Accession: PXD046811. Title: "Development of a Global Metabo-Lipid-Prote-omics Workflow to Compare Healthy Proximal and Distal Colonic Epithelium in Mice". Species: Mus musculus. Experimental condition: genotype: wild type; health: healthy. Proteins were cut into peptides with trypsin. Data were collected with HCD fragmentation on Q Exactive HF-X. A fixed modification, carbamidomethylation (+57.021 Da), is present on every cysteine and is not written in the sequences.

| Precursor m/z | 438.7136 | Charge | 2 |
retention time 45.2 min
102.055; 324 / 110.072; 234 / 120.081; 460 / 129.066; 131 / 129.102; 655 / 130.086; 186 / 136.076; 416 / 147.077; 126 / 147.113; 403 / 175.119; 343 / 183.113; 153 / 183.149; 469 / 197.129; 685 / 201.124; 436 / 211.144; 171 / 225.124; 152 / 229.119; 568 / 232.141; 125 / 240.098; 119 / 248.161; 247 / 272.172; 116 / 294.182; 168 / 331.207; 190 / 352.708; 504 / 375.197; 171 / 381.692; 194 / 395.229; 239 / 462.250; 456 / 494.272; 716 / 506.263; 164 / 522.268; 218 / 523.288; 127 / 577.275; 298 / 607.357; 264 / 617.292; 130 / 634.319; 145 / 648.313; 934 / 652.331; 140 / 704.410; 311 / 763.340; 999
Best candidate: IDADMVGR (good, 90%)
Molecular formula: C35H61N11O13S | Calculated mass: 875.4171 Da | Explained intensity: 34% | Source protein: Uridine 5'-monophosphate synthase (Umps, P13439) | Measured neutral mass: 875.413 Da
What each peak is: y7 763.340, y6 648.313, b2 229.119, y4 462.250, a2 201.124, y1 175.119, y5 577.275, y3 331.207, y2 232.141